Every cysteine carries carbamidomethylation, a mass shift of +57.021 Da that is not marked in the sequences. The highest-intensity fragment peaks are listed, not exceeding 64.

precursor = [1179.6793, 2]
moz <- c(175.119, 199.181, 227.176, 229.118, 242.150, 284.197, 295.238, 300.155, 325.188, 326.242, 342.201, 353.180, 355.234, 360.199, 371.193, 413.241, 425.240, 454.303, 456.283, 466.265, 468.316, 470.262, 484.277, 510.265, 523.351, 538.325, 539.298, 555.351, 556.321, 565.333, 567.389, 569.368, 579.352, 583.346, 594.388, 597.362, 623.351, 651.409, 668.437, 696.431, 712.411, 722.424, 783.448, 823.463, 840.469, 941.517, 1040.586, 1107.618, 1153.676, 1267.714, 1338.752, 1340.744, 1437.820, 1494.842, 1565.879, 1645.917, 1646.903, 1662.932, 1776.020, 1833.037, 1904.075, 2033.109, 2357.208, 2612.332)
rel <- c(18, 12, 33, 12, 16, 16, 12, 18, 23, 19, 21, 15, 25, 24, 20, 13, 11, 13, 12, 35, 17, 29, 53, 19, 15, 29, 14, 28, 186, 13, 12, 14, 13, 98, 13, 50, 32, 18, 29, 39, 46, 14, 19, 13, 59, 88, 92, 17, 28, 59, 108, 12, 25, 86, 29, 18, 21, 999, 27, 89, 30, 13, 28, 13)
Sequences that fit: {"LLVEAGLPAGVANIVTGAGVPVGQR": 0.99}
PTMs: none; Formula: C105H180N30O31; Monoisotopic mass: 2357.3431 Da; Mass error: +0.4 ppm; Share of listed intensity explained: 82%; Bond coverage: 20 of 24; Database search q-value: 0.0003; Protein: Betaine aldehyde dehydrogenase (gbsA2, A0ABY3Z0N0); Protein's organism: Streptomyces rimosus
Fragment matches: {"y1": 175.119, "a2": 199.181, "b2": 227.176, "VE internal": 229.118, "AGL internal": 242.150, "VEA internal": 300.155, "PAGV internal": 325.188, "b3": 326.242, "LVE internal": 342.201, "y3": 360.199, "EAGL internal": 371.193, "LVEA internal": 413.241, "PAGVAN internal": 510.265, "y5-NH3": 539.298, "a6": 555.351, "y5": 556.321, "b6-H2O": 565.333, "b6": 583.346, "a7": 668.437, "b7": 696.431, "y7": 712.411, "y8": 783.448, "y18-NH3++": 823.463, "y9": 840.469, "y10": 941.517, "y11": 1040.586, "y12": 1153.676, "y13": 1267.714, "y14": 1338.752, "y15": 1437.820, "y16": 1494.842, "y17": 1565.879, "y18-NH3": 1645.917, "y18": 1662.932, "y19": 1776.020, "y20": 1833.037, "y21": 1904.075, "y22": 2033.109}

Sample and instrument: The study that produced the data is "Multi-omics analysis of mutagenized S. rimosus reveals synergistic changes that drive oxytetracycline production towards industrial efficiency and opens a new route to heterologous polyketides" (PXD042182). The origin of the sample is Streptomyces rimosus subsp. rimosus. The sample: material: cells. The proteins were cleaved with trypsin. The instrument in this experiment was Q Exactive HF. Multiply charged fragments may be listed at their singly charged m/z, since the data were charge-deconvoluted.